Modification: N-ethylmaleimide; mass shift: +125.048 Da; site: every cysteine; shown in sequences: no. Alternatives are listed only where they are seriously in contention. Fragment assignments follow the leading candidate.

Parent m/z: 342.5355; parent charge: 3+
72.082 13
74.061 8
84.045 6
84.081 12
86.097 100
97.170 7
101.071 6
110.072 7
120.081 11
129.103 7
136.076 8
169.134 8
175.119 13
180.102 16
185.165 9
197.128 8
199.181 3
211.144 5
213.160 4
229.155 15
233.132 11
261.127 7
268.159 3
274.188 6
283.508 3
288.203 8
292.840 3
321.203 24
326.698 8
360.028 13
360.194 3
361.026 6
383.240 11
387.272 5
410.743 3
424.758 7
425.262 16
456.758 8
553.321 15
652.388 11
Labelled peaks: {"y(1)": 175.12, "y(2)": 288.20, "y(3)": 425.26, "y(4)": 553.32, "y(5)": 652.39, "y(5)^2": 326.70, "y(6)^2": 383.24, "y(7)^2": 456.76, "b(2)": 261.13, "y(7)-CH4SO^2": 424.76, "b(2)-CH4SO": 197.13, "a(2)": 233.13, "precursor-CH4SO^3": 321.20, "int. LV-CO": 185.17, "int. LV": 213.16, "int. M[Oxidation]LV": 360.19, "V immonium": 72.08, "Q-NH3 immonium": 84.05, "L/I immonium": 86.10, "Q immonium": 101.07, "H immonium": 110.07}
Possible peptides: {"LM[Oxidation]LVQHLR": "confident, 99%"}
Formula: C45H80N14O11S; Bond coverage: 7 of 7; Measured neutral mass: 1024.585 Da; Order taken from the database: none

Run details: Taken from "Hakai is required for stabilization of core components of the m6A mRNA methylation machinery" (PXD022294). Species sampled: Drosophila melanogaster. Conditions of this sample: strain: S2R+; material: cells; genotype: control knockdown (lacZ dsRNA). Digestion was done with trypsin. Tandem mass spectra were obtained on Q Exactive Plus by means of HCD fragmentation.